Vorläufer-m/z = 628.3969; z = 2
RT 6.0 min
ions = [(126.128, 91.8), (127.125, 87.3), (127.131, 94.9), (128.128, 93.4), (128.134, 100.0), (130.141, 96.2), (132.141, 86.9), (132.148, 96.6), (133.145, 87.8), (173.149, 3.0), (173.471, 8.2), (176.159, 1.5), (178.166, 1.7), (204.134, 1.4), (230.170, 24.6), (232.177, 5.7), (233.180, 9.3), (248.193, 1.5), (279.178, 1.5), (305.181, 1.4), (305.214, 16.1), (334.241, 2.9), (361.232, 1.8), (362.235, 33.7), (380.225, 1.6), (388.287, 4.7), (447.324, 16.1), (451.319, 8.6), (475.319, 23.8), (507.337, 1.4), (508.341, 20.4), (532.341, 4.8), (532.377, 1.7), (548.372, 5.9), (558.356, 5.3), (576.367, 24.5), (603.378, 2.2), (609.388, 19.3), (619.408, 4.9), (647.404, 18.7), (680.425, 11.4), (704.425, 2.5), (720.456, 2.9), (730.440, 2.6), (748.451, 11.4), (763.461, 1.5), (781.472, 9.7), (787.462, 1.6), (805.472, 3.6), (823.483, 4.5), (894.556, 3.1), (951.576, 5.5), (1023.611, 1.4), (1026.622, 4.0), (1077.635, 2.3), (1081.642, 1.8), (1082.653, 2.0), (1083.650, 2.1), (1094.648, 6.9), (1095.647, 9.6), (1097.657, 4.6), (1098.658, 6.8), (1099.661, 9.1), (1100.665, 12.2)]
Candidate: [iTRAQ8plex]-GLTATGK[iTRAQ8plex] (very strong, 99%)
Calculated monoisotopic mass: 1254.7757 Da
Explained intensity: 20%
Peaks accounted for:
- y1, 451.319
- y2, 508.341
- y3, 609.388
- y4, 680.425
- y5, 781.472
- y6, 894.556
- b1, 362.235
- b2, 475.319
- b3, 576.367
- b4, 647.404
- b5, 748.451
- b6, 805.472
- y5-H2O, 763.461
- b3-H2O, 558.356
- b5-H2O, 730.440
- b6-H2O, 787.462
- a1, 334.241
- a2, 447.324
- a3, 548.372
- a4, 619.408
- a5, 720.456
- cleaved tag, 305.214

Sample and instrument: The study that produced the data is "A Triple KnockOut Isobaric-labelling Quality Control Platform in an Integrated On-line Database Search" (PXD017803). Sample species: Saccharomyces cerevisiae. Enzyme: trypsin. Precursors were fragmented using HCD.